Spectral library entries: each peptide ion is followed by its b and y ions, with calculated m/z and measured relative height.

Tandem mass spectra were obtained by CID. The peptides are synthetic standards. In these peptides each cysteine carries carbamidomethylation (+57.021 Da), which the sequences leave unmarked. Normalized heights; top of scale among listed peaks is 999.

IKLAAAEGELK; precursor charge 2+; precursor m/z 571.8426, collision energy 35
	242.186 172 b2
	249.176 1 b5^2
	260.197 86 y2
	355.270 101 b3
	389.239 4 y3
	426.307 48 b4
	442.248 1 b9^2
	446.261 66 y4
	497.345 52 b5
	515.301 204 y10^2
	568.382 1 b6
	575.304 3 y5
	646.341 126 y6
	697.424 47 b7
	717.378 212 y7
	754.446 8 b8
	788.415 363 y8
	883.488 176 b9
	901.499 999 y9
	996.572 56 b10
	1029.594 3 y10

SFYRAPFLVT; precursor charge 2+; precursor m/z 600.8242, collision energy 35
	219.134 16 y2
	235.108 4 b2
	332.218 2 y3
	361.685 1 b6^2
	398.171 1 b3
	402.242 1 y7^2
	435.219 1 b7^2
	479.286 2 y4
	491.761 134 b8^2
	541.295 999 b9^2
	554.272 11 b4
	557.308 1 y9^2
	576.339 17 y5
	625.309 23 b5
	647.376 9 y6
	722.362 2 b6
	803.477 6 y7
	869.430 21 b7
	966.541 18 y8
	982.515 132 b8
	1081.583 17 b9

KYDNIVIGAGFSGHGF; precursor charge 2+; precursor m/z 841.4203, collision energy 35
	292.166 23 b2
	360.167 115 y3
	390.177 14 y8^2
	407.193 140 b3
	417.188 79 y4
	452.250 9 b8^2
	475.230 12 y10^2
	504.220 266 y5
	516.280 12 b10^2
	521.235 39 b4
	581.306 9 y12^2
	633.330 26 b12^2
	634.320 274 b5
	638.328 9 y13^2
	651.289 109 y6
	708.310 569 y7
	730.370 480 b14^2
	733.388 456 b6
	758.881 407 b15^2
	777.373 46 y15^2
	779.347 203 y8
	836.369 9 y9
	846.472 198 b7
	903.493 107 b8
	949.453 999 y10
	974.531 319 b9
	1031.552 102 b10
	1048.521 823 y11
	1161.605 109 y12
	1178.620 144 b11
	1265.652 99 b12
	1275.648 210 y13
	1322.674 143 b13
	1390.675 131 y14
	1459.733 4 b14
	1516.754 1 b15
	1553.738 99 y15

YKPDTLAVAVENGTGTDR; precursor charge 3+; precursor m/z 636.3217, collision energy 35
	275.135 26 y5^2
	290.146 76 y2
	292.166 380 b2
	359.692 5 b6^2
	360.667 53 y7^2
	391.194 175 y3
	395.211 48 b7^2
	425.188 83 y8^2
	444.745 323 b8^2
	448.215 756 y4
	474.723 259 y9^2
	480.263 778 b9^2
	504.245 36 b4
	510.241 232 y10^2
	529.798 550 b10^2
	549.263 387 y5
	559.775 156 y11^2
	594.319 813 b11^2
	595.294 143 y12^2
	605.293 66 b5
	606.284 857 y6
	651.340 365 b12^2
	651.836 365 y13^2
	679.851 221 b13^2
	702.360 222 y14^2
	718.377 93 b6
	720.327 963 y7
	730.375 432 b14^2
	758.886 120 b15^2
	759.873 77 y15^2
	789.414 296 b7
	808.400 339 y16^2
	809.410 182 b16^2
	849.370 999 y8
	866.923 147 b17^2
	872.447 3 y17^2
	888.483 492 b8
	948.438 397 y9
	959.520 671 b9
	1019.475 228 y10
	1058.588 197 b10
	1118.544 19 y11
	1187.631 66 b11
	1189.581 15 y12
	1301.674 10 b12
	1358.695 1 b13

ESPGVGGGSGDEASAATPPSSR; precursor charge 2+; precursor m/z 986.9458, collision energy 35
	349.183 2 y3
	446.236 26 y4
	470.225 16 b5
	527.246 4 b6
	543.289 730 y5
	584.267 8 b7
	623.289 6 y13^2
	641.289 9 b8
	644.336 182 y6
	715.373 73 y7
	728.321 9 b9
	752.337 17 y17^2
	785.342 5 b10
	786.410 57 y8
	801.871 13 y18^2
	830.382 5 y19^2
	873.442 71 y9
	878.908 999 y20^2
	900.369 18 b11
	944.480 41 y10
	1029.412 8 b12
	1073.522 44 y11
	1100.449 22 b13
	1187.481 16 b14
	1188.549 8 y12
	1245.571 31 y13
	1258.518 29 b15
	1329.555 75 b16
	1332.603 23 y14
	1389.624 14 y15
	1430.603 328 b17
	1446.646 26 y16
	1503.667 105 y17
	1527.656 3 b18
	1711.741 3 b20
	1798.773 4 b21

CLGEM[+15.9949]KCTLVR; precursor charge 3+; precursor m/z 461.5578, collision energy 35
	175.119 16 y1
	194.139 1 y3^2
	244.663 8 y4^2
	274.122 87 b2
	274.187 87 y2
	324.679 30 y5^2
	331.143 21 b3
	368.162 11 b6^2
	387.271 54 y3
	388.726 32 y6^2
	448.177 32 b7^2
	462.244 2 y7^2
	488.319 465 y4
	498.701 12 b8^2
	526.765 30 y8^2
	555.243 999 b9^2
	555.276 999 y9^2
	607.221 19 b5
	611.818 46 y10^2
	648.350 70 y5
	735.316 16 b6
	776.445 11 y6
	895.347 1 b7
	923.480 2 y7
	996.395 1 b8

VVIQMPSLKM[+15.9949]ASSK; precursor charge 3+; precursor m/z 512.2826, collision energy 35
	147.113 1 y1
	199.144 83 b2
	234.145 2 y2
	270.128 1 y5^2
	312.228 13 b3
	321.177 1 y3
	334.176 1 y6^2
	390.718 2 y7^2
	434.234 5 y8^2
	440.287 11 b4
	482.760 24 y9^2
	539.249 3 y5
	548.280 37 y10^2
	571.327 6 b5
	572.317 8 b10^2
	612.310 137 y11^2
	651.351 7 b12^2
	667.344 4 y6
	668.852 999 y12^2
	718.386 63 y13^2
	755.412 1 b7
	780.428 1 y7
	867.460 1 y8
	868.496 1 b8
	964.513 4 y9
	1095.554 1 y10

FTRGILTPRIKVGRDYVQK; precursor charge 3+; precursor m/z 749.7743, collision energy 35
	231.627 9 b4^2
	249.123 28 b2
	269.155 6 y4^2
	275.171 68 y2
	288.169 16 b5^2
	344.711 25 b6^2
	374.240 84 y3
	395.235 27 b7^2
	404.719 16 y6^2
	405.224 140 b3
	433.230 27 y7^2
	462.246 63 b4
	482.764 35 y8^2
	521.811 511 b9^2
	537.303 599 y4
	546.812 128 y9^2
	575.330 70 b5
	578.353 69 b10^2
	603.354 311 y10^2
	642.401 238 b11^2
	652.330 193 y5
	681.404 211 y11^2
	688.414 199 b6
	691.935 257 b12^2
	720.446 297 b13^2
	729.931 630 y12^2
	780.454 105 y13^2
	789.462 327 b7
	798.496 239 b14^2
	808.431 122 y6
	836.996 323 y14^2
	856.010 429 b15^2
	865.453 186 y7
	886.515 123 b8
	893.539 139 y15^2
	922.049 999 y16^2
	937.542 75 b16^2
	964.521 573 y8
	987.076 138 b17^2
	1042.616 595 b9
	1050.624 183 y18^2
	1092.616 115 y9
	1155.700 28 b10
	1205.700 225 y10
	1382.863 3 b12
	1439.885 11 b13
	1458.854 5 y12